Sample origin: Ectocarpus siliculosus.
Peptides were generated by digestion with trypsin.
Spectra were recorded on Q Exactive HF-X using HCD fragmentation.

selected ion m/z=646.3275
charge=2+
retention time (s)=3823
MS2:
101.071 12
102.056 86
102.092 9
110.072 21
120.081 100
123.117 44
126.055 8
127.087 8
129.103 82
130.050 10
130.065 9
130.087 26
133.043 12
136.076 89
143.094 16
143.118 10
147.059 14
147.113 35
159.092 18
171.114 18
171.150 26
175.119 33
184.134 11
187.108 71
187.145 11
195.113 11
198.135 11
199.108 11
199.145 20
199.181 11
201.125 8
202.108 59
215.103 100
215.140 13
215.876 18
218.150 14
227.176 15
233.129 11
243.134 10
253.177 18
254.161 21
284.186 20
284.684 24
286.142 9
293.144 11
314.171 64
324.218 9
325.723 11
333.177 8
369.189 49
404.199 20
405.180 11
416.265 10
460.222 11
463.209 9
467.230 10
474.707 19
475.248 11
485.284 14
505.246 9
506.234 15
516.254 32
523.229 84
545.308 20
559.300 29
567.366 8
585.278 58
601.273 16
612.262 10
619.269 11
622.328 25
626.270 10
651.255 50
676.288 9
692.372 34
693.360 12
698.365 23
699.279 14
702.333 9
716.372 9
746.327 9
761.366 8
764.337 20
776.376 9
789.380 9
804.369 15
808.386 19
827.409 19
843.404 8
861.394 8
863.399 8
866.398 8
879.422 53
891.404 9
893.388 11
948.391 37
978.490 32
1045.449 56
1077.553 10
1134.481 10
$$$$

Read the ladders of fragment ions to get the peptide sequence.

Since the precursor at m/z 646.3275 has charge 2+, its neutral mass is 1290.640 Da.

y ladder from the C-terminus, baseline water + proton = 19.018:
y1 147.113: +128.095 = K
y2 218.150: +71.037 = A
y3 333.177: +115.027 = D
y5 475.248: +142.071 = perhaps A + A
y7 693.360: +218.112 = a gap consistent with A + F
y8 808.386: +115.026 = D
y9 879.422: +71.036 = A
y10 978.490: +99.068 = V
y11 1077.553: +99.063 = V
From the final y ion to the whole peptide (MH+): 214.09 = a gap consistent with D + V

b ladder from the N-terminus, baseline proton = 1.007:
b2 215.103: +214.096 = a gap consistent with D + V
b3 314.171: +99.068 = V

These singly charged ions give only part of the sequence: <214.096>VVAD<218.112><142.071>DAK.

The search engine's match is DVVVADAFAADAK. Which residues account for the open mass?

The gap of 214.096 is DV, calculated 214.095.
The gap of 218.112 is AF, calculated 218.106.
The gap of 142.071 is AA, calculated 142.074.
The whole peptide comes to 1290.646 Da, against 1290.640 measured.

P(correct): 0.99
Peak assignments:
| m/z | ion |
|---|---|
| 120.08 | imm F |
| 215.10 | b2 |
| 129.10 | y1-H2O |
| 187.11 | a2 |
| 314.17 | b3 |
| 879.42 | y9 |
| 147.11 | y1 |
| 978.49 | y10 |
| 130.09 | y1-NH3 |
| 808.39 | y8 |
| 218.15 | y2 |
| 693.36 | y7 |
| 475.25 | y5 |
| 405.18 | int. ADAF |
| 1077.55 | y11 |
| 286.14 | int. VAD |
| 201.13 | y2-NH3 |
| 333.18 | y3 |